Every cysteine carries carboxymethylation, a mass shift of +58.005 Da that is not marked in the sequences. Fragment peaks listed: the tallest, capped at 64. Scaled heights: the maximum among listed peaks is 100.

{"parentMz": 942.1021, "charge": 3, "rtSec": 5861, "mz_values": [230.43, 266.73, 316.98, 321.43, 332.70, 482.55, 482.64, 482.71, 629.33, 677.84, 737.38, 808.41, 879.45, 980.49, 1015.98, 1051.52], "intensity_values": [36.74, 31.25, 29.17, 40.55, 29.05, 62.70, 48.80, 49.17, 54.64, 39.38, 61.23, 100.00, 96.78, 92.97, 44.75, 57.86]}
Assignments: 808.41: y8, 879.45: y9, 980.49: y10, 737.38: y7, 1051.52: y11, 1015.98: y19^2
Leading candidate: EKLCYVALDFEQEM[Oxidation]ATAASSSSLEK (90%)
Modified residues: oxidation on M14; Chemical formula: C120H190N28O46S2; Bond coverage: 6 of 24; Neutral mass: 2823.284 Da

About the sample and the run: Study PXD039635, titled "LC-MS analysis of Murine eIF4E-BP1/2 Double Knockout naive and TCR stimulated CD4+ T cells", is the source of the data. Taxonomy: Mus musculus. Enzyme used for proteolysis: trypsin. MS instrument: Orbitrap Fusion.